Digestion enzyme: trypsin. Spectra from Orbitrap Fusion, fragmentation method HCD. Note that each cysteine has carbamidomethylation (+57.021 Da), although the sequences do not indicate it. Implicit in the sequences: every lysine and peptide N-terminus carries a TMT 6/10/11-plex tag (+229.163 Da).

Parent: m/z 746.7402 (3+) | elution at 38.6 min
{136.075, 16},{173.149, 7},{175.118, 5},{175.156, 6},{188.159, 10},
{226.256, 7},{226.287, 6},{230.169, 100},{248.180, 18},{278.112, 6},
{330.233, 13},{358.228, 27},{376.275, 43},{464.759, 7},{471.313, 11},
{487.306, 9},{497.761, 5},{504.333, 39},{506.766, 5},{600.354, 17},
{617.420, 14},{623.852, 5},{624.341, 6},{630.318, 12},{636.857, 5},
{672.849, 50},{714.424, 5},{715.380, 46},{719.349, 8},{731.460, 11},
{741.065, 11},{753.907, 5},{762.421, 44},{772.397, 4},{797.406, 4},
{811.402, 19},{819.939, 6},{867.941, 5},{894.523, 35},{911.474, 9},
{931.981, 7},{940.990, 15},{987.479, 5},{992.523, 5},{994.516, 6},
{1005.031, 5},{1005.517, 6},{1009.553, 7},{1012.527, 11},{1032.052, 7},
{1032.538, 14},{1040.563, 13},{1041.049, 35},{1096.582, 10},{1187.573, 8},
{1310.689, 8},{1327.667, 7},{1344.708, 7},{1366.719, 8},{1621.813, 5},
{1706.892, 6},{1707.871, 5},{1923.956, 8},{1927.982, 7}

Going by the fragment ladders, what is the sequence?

For the precursor at m/z 746.7402 in charge state 3+, the neutral mass is 2237.199 Da.

Start at 19.018 (water plus a proton) and follow the y series from the C-terminus:
y1 376.275: +357.257 = K(+229.16)
y2 504.333: +128.058 = Q
y3 617.420: +113.087 = L/I
y4 731.460: +114.040 = N
y5 894.523: +163.063 = Y
y6 1009.553: +115.030 = D
y7 1096.582: +87.029 = S
Beyond the last y ion, up to the whole peptide (MH+): 1141.62 = residues left unassigned

Series: b; read from: N-terminus; start: a proton (1.007):
b1 358.228: +357.221 = Q with the terminal +229.16
b2 471.313: +113.085 = L/I
b3 600.354: +129.041 = E
b4 715.380: +115.026 = D
b5 772.397: +57.017 = G
b? 1344.708: +572.311 = residues left unassigned
b? 1621.813: +277.105 = a gap (could be N + Y, in either order)
Taking water and the last b ion from MH+ leaves 598.38 = residues left unassigned

Given the precursor mass, the b ion at 772.397 and the y ion at 1096.582 break bonds that are 370.23 apart: residues left unassigned

From these steps alone: QLEDG[370.23 Da]SDYNLQK. L is written for L/I.

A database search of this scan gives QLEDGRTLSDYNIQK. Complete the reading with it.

The gap of 370.23 is RTL, calculated 370.233.
Whole peptide: calculated 2237.206 Da, measured 2237.199.

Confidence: near certain
Labelled peaks: 230.169 intact tag, 672.849 b10²⁺, 715.380 b4, 762.421 y11²⁺, 376.275 y1, 504.333 y2, 894.523 y5, 358.228 b1, 811.402 b12²⁺, 600.354 b3, 136.075 imm(Y), 940.990 y14²⁺, 617.420 y3, 330.233 a1, 731.460 y4, 1012.527 b7-NH3, 741.065 precursor-NH3³⁺, 471.313 b2, 1096.582 y7, 911.474 b6-NH3, 487.306 y2-NH3, 931.981 b14²⁺, 1009.553 y6, 1344.708 b10, 464.759 b6²⁺, 1327.667 b10-NH3, 819.939 y12²⁺, 278.112 internal YN, 992.523 y6-NH3, 506.766 b7-NH3²⁺, 714.424 y4-NH3, 1621.813 b12, 867.941 b13²⁺, 753.907 y11-NH3²⁺, 772.397 b5